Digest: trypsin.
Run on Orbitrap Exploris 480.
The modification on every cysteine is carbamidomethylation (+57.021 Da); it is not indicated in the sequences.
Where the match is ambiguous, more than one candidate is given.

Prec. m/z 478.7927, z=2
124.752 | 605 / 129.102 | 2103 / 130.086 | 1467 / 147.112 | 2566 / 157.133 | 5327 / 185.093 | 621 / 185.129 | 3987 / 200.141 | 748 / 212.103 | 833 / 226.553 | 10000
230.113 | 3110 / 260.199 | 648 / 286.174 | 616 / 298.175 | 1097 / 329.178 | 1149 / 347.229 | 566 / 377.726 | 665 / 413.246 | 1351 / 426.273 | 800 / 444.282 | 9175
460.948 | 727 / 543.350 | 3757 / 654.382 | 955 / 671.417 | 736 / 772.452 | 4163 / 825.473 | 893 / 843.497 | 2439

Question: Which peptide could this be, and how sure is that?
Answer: LATQVPSIK
Estimated confidence: 99%
Close rivals: -

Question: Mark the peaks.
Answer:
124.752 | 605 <?> / 129.102 | 2103 <y1-H2O> / 130.086 | 1467 <y1-NH3> / 147.112 | 2566 <y1> / 157.133 | 5327 <a2> / 185.093 | 621 <internal PS> / 185.129 | 3987 <b2> / 200.141 | 748 <?> / 212.103 | 833 <internal TQ-H2O> / 226.553 | 10000 <?>
230.113 | 3110 <internal TQ> / 260.199 | 648 <y2> / 286.174 | 616 <b3> / 298.175 | 1097 <internal PSI> / 329.178 | 1149 <?> / 347.229 | 566 <y3> / 377.726 | 665 <y7-H2O^2> / 413.246 | 1351 <y8-H2O^2> / 426.273 | 800 <y4-H2O> / 444.282 | 9175 <y4>
460.948 | 727 <?> / 543.350 | 3757 <y5> / 654.382 | 955 <y6-NH3> / 671.417 | 736 <y6> / 772.452 | 4163 <y7> / 825.473 | 893 <y8-H2O> / 843.497 | 2439 <y8>

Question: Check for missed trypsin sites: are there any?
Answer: Missed cleavages: none.

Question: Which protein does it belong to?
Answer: ABC-type dipeptide transport system, periplasmic component (Ferpe_2007, H9UEW1), residues 73 to 81.

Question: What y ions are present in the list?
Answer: y1, y2, y3, y4, y5, y6, y7 and y8.